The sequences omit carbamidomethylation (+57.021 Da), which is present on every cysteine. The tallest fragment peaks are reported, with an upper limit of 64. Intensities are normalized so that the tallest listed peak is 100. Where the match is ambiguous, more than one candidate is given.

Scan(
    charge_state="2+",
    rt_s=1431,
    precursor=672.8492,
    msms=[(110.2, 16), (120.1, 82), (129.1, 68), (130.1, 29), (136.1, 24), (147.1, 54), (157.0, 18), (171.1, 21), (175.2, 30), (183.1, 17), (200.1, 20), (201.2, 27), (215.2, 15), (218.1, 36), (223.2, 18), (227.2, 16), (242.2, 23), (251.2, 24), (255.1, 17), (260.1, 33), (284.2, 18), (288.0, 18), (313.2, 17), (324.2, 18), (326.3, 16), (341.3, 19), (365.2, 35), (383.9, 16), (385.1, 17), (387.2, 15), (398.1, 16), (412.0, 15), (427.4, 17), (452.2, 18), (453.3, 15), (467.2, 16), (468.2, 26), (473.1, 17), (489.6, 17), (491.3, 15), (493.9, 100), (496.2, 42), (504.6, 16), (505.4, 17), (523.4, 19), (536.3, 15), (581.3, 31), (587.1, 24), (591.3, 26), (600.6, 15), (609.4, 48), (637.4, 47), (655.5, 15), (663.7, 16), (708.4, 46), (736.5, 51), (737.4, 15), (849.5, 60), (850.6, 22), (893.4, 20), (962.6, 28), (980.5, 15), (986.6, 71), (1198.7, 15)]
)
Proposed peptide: GDSVHLVNASFAK (near certain)
Modified residues: none; Mass error: +0.4 ppm; From protein: Flagellar M-ring protein (fliF, P57175); Neutral mass: 1343.684 Da; Order not shown by the fragments: G1-D2
Identified fragments: 147.1: y1, 218.1: y2, 365.2: y3, 452.2: y4, 523.4: y5, 637.4: y6, 736.5: y7, 849.5: y8, 986.6: y9, 493.9: y9²⁺, 587.1: y11²⁺, 260.1: b3, 496.2: b5, 609.4: b6, 708.4: b7, 893.4: b9, 980.5: b10, 1198.7: b12, 129.1: y1-H2O, 200.1: y2-H2O, 201.2: y2-NH3, 242.2: b3-H2O, 591.3: b6-H2O, 468.2: a5, 110.2: Imm-H, 120.1: Imm-F, 737.4: y7 isotope, 850.6: y8 isotope

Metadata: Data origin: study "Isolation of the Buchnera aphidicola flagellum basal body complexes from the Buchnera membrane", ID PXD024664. Biological source: Buchnera aphidicola str. APS (Acyrthosiphon pisum). Conditions of this sample: strain: APS (symbiont of Acyrthosiphon pisum); material: Buchnera cells isolated from pea aphids; host: Acyrthosiphon pisum line LSR1, 4th instar. Protein cleavage by trypsin. The data come from Orbitrap Fusion. MS2 resolution: low (0.5 m/z tolerance).